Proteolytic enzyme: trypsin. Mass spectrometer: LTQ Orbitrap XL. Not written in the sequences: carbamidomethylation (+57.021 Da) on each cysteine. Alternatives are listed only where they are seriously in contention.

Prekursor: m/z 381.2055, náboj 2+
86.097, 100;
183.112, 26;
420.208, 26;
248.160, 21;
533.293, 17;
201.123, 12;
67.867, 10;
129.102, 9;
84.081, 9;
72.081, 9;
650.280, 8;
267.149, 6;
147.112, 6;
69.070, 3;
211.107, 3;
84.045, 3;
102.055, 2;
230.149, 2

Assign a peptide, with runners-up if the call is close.
EVIGDTK
Estimated confidence: 0.95

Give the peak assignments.
immonium V = 72.08, immonium E-H2O = 84.05, immonium K-NH3 = 84.08, immonium L/I = 86.10, a1 = 102.06, y1-H2O = 129.10, y1 = 147.11, a2 = 201.12, b2-H2O = 211.11, y2-H2O = 230.15, y2 = 248.16, y5++ = 267.15, y4 = 420.21, y5 = 533.29

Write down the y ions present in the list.
y1, y2, y4 and y5.

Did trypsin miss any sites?
None.